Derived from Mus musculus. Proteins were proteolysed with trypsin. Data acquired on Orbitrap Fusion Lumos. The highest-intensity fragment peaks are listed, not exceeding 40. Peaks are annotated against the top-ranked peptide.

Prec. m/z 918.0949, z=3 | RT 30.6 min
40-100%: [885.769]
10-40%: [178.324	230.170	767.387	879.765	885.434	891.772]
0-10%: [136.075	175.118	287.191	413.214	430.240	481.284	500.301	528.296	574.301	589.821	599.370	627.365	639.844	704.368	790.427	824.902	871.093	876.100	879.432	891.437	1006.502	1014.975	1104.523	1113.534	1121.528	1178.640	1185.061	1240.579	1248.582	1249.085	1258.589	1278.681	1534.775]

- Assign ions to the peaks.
  prec-H3PO4+++ 885.434, y13-H3PO4++ 767.387, intact tag 230.170, b9+ 1121.528, y4+ 430.240, b5+ 627.365, b8+ 1006.502, b1+ 287.191, y14-H3PO4++ 824.902, b6+ 790.427, b4+ 528.296, y1+ 175.118, y10++ 639.844, a5+ 599.370, y7++ 481.284, a4+ 500.301, y10+ 1278.681, imm(Y) 136.075, y11++ 704.368, y4-NH3+ 413.214

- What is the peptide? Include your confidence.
    (tmt)-GPGSVYTDDGS(ph)ETSESSK(tmt)PASR [99%]

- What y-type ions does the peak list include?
  y1, y4, y7, y10 and y11.

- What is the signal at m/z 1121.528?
  At m/z 1121.528 the ion is b9+, which denotes the first 9 residues (GPGSVYTDD), charge 1+.

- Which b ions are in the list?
  b1, b4, b5, b6, b8 and b9.